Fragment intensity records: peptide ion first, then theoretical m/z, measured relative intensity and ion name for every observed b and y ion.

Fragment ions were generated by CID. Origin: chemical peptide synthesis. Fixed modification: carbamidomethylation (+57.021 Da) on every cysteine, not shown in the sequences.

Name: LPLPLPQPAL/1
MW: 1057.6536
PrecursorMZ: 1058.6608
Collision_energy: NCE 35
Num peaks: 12
300.192 5 y3
324.228 1 b3
421.281 12 b4
525.303 79 y5
534.365 18 b5
638.387 10 y6
735.440 100 y7
759.476 54 b7
848.524 21 y8
856.529 4 b8
927.566 32 b9
945.577 23 y9

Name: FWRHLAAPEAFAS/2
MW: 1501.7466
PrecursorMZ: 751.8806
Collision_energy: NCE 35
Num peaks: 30
324.155 1 y3
334.155 1 b2
395.193 1 y4
406.222 1 b6²⁺
441.740 1 b7²⁺
490.256 4 b3
490.267 4 b8²⁺
507.256 1 y10²⁺
524.235 1 y5
554.788 6 b9²⁺
585.307 2 y11²⁺
590.307 32 b10²⁺
621.288 32 y6
627.315 3 b4
663.841 63 b11²⁺
678.346 4 y12²⁺
692.325 14 y7
699.359 100 b12²⁺
740.399 10 b5
763.362 1 y8
811.436 18 b6
876.446 2 y9
882.473 48 b7
979.526 2 b8
1013.505 4 y10
1108.569 4 b9
1169.606 2 y11
1179.606 4 b10
1326.674 1 b11
1355.686 1 y12

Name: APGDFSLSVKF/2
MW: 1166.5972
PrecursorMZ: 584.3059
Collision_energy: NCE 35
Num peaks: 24
166.086 1 y1
169.097 1 b2
226.119 1 b3
294.181 13 y2
297.186 1 y5²⁺
341.146 9 b4
393.250 3 y3
414.237 1 y7²⁺
480.282 10 y4
488.214 4 b5
500.261 1 y9²⁺
501.766 1 b10²⁺
548.787 100 y10²⁺
575.246 9 b6
593.366 3 y5
680.398 9 y6
688.330 5 b7
775.362 3 b8
827.466 13 y7
874.430 22 b9
942.493 3 y8
999.515 22 y9
1002.525 6 b10
1096.567 1 y10

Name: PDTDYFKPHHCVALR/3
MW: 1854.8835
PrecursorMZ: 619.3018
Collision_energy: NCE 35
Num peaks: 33
175.119 1 y1
180.124 1 y3²⁺
213.087 8 b2
288.203 2 y2
314.135 8 b3
359.240 3 y3
378.203 18 y6²⁺
429.162 14 b4
434.198 3 b7²⁺
446.732 8 y7²⁺
458.309 9 y4
495.259 29 y8²⁺
551.254 7 b9²⁺
559.306 21 y9²⁺
592.225 19 b5
618.339 1 y5
632.840 21 y10²⁺
699.798 4 b11²⁺
714.372 64 y11²⁺
739.293 7 b6
749.333 4 b12²⁺
755.398 13 y6
771.885 37 y12²⁺
784.851 2 b13²⁺
822.409 100 y13²⁺
841.393 8 b14²⁺
867.388 8 b7
879.923 64 y14²⁺
892.457 6 y7
964.441 3 b8
989.510 17 y8
1101.500 6 b9
1117.605 1 y9

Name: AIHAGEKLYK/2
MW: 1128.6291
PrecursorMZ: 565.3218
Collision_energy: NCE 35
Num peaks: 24
185.128 1 b2
290.148 1 b6²⁺
310.176 4 y2
322.187 13 b3
354.195 1 b7²⁺
369.213 1 y6²⁺
393.224 7 b4
404.732 1 y7²⁺
410.737 1 b8²⁺
423.260 2 y3
450.246 2 b5
473.261 100 y8²⁺
492.269 3 b9²⁺
529.803 4 y9²⁺
551.355 5 y4
579.289 3 b6
680.398 2 y5
707.383 3 b7
737.419 21 y6
808.456 28 y7
820.468 4 b8
945.515 7 y8
983.531 10 b9
1058.599 1 y9

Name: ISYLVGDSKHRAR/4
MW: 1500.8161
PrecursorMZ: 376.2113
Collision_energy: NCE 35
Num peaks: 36
175.119 1 y1
180.444 1 y4³⁺
201.123 6 b2
223.142 3 y5³⁺
246.156 1 y2
252.153 9 y6³⁺
270.162 2 y4²⁺
290.495 1 y7³⁺
309.502 2 y8³⁺
334.209 1 y5²⁺
342.525 4 y9³⁺
364.187 3 b3
367.529 1 b10³⁺
377.725 1 y6²⁺
380.220 2 y10³⁺
402.257 1 y3
419.563 1 b11³⁺
434.574 70 y11³⁺
463.585 100 y12³⁺
463.749 100 y8²⁺
477.271 2 b4
482.261 1 b9²⁺
513.284 24 y9²⁺
539.316 1 y4
569.826 9 y10²⁺
576.339 1 b5
628.841 1 b11²⁺
633.361 1 b6
651.357 1 y11²⁺
664.359 1 b12²⁺
667.411 1 y5
748.388 1 b7
754.443 1 y6
835.420 1 b8
869.470 1 y7
963.515 1 b9

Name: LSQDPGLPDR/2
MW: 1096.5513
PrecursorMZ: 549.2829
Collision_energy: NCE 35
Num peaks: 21
175.119 2 y1
201.123 2 b2
279.156 1 y5²⁺
290.146 1 y2
327.682 3 y6²⁺
329.182 3 b3
385.196 1 y7²⁺
387.199 70 y3
444.209 57 b4
449.225 30 y8²⁺
492.741 9 y9²⁺
500.283 4 y4
557.304 4 y5
598.283 3 b6
654.357 100 y6
711.367 56 b7
769.384 29 y7
808.420 1 b8
897.442 9 y8
923.447 3 b9
984.474 3 y9

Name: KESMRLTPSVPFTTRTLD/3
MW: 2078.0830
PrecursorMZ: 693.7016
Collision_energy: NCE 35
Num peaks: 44
247.129 1 y2
258.145 4 b2
316.663 1 b5²⁺
345.177 1 b3
348.177 1 y3
373.205 1 b6²⁺
423.729 2 b7²⁺
427.224 1 y7²⁺
475.751 79 y8²⁺
476.217 79 b4
504.278 3 y4
515.771 6 b9²⁺
525.285 4 y9²⁺
565.305 58 b10²⁺
568.801 1 y10²⁺
605.325 16 y5
613.832 6 b11²⁺
617.327 7 y11²⁺
632.318 1 b5
667.851 1 y12²⁺
687.366 1 b12²⁺
706.373 35 y6
724.393 1 y13²⁺
737.890 4 b13²⁺
745.403 1 b6
788.414 1 b14²⁺
802.444 2 y14²⁺
846.450 6 b7
853.441 21 y7
866.464 2 b15²⁺
867.964 3 y15²⁺
911.480 21 y16²⁺
916.988 4 b16²⁺
943.503 1 b8
950.494 100 y8
973.530 4 b17²⁺
976.001 56 y17²⁺
1030.535 3 b9
1049.563 1 y9
1129.603 58 b10
1136.595 2 y10
1233.647 2 y11
1334.695 1 y12
1447.779 1 y13